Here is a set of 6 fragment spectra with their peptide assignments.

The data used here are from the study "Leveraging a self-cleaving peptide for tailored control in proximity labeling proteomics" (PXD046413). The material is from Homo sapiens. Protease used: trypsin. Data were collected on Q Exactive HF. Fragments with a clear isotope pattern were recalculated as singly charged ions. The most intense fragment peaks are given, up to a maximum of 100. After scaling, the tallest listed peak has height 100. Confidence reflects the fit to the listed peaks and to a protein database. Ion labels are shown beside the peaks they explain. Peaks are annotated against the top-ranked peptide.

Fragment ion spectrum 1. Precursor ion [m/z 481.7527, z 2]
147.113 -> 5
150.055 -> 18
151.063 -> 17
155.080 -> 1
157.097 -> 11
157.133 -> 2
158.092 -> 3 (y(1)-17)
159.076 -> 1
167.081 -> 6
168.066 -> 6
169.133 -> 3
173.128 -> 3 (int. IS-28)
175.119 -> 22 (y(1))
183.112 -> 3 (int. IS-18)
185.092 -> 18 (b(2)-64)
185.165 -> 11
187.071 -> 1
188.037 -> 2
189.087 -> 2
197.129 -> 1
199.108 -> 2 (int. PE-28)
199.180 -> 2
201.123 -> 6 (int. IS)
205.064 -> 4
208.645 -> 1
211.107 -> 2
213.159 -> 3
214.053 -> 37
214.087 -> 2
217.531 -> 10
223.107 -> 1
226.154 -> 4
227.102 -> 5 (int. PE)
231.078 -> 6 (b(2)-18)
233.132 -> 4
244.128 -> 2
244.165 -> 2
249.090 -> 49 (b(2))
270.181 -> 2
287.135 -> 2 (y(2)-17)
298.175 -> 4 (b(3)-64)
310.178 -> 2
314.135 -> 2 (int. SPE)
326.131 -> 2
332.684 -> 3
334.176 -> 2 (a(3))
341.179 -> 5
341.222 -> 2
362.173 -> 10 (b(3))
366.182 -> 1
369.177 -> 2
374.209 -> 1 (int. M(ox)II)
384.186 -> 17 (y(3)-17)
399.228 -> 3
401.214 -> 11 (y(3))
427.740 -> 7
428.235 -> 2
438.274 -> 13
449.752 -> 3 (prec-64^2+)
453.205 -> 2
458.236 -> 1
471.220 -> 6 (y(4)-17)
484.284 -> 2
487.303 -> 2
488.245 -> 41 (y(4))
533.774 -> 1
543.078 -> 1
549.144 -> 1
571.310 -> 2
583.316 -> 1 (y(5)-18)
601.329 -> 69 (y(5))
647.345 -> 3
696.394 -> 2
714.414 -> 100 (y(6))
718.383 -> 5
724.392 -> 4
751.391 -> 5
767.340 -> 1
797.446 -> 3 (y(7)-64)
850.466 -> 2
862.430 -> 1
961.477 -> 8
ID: TM(ox)IISPER, secure, 99%
Modified residues: oxidation on M2; Matched intensity: 60%; Measured neutral mass: 961.491 Da; Order taken from the database: T1-M2, P6-E7

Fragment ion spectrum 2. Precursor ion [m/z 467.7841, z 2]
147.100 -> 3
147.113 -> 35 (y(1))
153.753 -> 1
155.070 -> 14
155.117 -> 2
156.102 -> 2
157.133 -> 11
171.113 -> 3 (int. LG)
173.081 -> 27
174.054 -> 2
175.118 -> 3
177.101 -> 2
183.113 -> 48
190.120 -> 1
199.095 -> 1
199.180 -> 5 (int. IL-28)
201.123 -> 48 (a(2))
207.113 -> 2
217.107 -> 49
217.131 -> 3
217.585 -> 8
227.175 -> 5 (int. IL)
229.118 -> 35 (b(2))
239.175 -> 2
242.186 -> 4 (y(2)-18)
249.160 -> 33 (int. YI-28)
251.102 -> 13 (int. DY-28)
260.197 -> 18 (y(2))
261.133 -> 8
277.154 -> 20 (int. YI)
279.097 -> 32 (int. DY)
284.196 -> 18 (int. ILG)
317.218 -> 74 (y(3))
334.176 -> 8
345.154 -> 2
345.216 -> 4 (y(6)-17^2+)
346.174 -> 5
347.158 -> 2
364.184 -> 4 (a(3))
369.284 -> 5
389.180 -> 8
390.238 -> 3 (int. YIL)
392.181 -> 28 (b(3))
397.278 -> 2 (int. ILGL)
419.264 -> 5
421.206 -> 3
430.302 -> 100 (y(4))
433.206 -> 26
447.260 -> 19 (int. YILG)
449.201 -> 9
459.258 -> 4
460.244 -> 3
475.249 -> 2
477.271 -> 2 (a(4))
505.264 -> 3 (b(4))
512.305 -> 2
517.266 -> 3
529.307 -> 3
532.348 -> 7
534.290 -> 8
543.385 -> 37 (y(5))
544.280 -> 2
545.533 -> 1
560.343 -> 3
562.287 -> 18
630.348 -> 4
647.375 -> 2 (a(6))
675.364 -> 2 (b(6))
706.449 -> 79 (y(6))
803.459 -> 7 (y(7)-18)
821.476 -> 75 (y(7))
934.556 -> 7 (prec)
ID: LDYILGLK, secure, 99%
Modified residues: none; Matched intensity: 69%; Measured neutral mass: 933.554 Da; Order taken from the database: none

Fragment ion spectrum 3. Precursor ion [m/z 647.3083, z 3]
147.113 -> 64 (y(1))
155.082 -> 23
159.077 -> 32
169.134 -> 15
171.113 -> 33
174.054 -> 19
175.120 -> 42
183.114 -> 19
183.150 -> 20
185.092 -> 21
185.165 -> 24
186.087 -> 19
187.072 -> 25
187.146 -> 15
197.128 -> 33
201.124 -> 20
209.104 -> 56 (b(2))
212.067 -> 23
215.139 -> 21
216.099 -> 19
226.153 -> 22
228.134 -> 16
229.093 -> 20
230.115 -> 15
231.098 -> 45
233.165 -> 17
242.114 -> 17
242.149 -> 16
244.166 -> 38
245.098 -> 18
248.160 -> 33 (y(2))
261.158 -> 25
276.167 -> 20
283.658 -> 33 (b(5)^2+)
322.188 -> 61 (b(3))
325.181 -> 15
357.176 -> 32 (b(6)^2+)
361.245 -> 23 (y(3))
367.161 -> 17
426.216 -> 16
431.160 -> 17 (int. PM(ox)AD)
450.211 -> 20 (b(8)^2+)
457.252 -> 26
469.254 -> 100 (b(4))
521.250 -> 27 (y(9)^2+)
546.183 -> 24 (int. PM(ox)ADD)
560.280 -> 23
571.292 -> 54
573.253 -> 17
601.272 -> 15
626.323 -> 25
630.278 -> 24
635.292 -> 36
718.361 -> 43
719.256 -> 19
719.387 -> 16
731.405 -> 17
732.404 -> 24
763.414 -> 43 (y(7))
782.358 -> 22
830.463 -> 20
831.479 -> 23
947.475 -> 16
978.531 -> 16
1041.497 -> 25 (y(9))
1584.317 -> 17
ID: AHIFPM(ox)ADDYSDSLITK, secure, 99%
Modified residues: oxidation on M6; Matched intensity: 32%; Measured neutral mass: 1938.903 Da; Order taken from the database: A1-H2, A7-D8, D9-Y10, S11-L14

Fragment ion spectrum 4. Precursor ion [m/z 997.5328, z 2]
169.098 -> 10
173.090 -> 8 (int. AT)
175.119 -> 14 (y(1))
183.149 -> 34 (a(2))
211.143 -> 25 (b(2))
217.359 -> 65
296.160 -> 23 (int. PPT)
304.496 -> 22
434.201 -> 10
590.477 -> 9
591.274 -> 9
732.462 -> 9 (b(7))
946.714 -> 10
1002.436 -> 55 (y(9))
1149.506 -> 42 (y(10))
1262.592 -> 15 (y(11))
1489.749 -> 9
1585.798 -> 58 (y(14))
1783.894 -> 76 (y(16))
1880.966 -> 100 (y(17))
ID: LPPTPLLLFPEEEATNGR, probable, 90%
Modified residues: none; Matched intensity: 76%; Measured neutral mass: 1993.051 Da; Order taken from the database: P3-T4, P5-L7, P10-G17

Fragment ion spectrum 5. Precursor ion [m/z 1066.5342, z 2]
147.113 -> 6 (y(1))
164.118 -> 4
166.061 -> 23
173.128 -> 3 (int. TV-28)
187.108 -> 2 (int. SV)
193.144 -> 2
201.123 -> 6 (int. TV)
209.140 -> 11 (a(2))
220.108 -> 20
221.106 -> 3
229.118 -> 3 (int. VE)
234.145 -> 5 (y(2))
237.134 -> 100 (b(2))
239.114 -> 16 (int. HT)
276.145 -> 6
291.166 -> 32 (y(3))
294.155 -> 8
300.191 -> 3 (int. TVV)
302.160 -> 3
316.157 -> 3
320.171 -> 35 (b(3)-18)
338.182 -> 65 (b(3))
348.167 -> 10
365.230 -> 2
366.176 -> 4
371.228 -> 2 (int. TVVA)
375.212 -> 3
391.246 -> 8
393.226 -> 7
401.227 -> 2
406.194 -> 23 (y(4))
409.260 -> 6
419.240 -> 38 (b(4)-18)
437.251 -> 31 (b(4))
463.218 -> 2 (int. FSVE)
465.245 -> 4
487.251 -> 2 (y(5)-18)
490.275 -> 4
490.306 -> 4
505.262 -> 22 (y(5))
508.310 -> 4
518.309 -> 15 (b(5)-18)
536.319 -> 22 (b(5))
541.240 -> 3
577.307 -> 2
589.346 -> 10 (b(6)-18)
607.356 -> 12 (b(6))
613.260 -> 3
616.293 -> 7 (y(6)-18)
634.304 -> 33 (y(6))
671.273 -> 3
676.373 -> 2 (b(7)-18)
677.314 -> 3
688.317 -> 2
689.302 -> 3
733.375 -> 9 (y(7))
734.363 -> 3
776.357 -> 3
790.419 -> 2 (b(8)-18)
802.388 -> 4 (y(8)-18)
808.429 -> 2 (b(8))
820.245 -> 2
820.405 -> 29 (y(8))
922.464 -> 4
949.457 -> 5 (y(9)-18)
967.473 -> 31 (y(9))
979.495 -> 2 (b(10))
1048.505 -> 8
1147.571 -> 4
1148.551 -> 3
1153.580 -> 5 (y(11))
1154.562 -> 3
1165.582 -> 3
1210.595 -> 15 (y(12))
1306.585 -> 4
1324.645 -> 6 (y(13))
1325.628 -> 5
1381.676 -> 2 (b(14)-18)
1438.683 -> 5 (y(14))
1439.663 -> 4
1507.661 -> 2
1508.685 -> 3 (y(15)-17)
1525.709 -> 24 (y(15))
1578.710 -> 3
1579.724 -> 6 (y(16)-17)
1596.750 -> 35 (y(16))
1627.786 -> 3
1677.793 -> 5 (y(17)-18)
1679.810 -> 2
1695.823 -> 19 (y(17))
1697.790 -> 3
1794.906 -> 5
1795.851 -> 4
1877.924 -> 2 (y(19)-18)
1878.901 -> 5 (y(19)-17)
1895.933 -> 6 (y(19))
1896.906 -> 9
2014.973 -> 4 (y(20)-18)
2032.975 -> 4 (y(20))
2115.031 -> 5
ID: VHTVVASNNGSVFSVEVDGSK, secure, 99%
Modified residues: none; Matched intensity: 76%; Measured neutral mass: 2131.054 Da; Order taken from the database: S11-V12

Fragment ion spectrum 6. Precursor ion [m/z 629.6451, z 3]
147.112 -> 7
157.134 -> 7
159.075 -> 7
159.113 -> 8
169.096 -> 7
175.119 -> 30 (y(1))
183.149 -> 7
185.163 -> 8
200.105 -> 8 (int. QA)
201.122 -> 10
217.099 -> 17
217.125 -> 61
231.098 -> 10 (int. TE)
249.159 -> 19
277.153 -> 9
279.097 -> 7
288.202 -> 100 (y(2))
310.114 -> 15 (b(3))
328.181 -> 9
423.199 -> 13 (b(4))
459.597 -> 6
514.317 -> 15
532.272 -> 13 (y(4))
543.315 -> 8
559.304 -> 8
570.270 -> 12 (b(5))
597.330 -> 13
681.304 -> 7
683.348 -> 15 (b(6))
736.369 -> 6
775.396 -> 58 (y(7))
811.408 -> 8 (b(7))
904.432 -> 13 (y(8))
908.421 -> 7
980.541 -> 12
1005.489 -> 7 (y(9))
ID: GDHIFLQATEGSVEDIR, secure, 99%
Modified residues: none; Matched intensity: 53%; Measured neutral mass: 1885.913 Da; Order taken from the database: G1-H3, G11-V13, E14-D15